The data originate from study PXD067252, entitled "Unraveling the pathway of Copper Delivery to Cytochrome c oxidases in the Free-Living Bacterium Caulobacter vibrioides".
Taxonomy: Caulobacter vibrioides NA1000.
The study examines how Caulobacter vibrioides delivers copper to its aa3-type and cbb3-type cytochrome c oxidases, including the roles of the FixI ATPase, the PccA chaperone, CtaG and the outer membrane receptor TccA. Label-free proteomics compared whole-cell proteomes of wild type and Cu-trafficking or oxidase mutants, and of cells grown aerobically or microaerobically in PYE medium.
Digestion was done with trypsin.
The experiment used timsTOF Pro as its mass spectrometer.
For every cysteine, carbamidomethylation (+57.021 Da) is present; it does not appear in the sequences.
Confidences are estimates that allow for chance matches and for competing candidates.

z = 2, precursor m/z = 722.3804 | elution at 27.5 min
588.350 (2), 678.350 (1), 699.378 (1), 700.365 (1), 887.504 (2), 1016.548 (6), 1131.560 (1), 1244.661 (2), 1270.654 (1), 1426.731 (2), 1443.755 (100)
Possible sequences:
#1 AQIDEAVEGSLRR (very likely)
Modified residues: none
Chemical formula: C59H102N20O22
Calculated monoisotopic mass: 1442.7478 Da
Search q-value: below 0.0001
From protein: Tas protein (CCNA_03777, A0A0H3CEA3)
Taxon: Caulobacter vibrioides
Measured neutral mass: 1442.746 Da
Order not fixed by the main ion series: A1-Q2, A6-E8, G9-R13
Peak annotations:
- p, 1443.755
- y_9, 1016.548
- y_5, 588.350
- y_8, 887.504
- y_11, 1244.661
- y_6-H2O, 699.378
- y_6-NH3, 700.365
- y_12-NH3 2+, 678.350
- y_10, 1131.560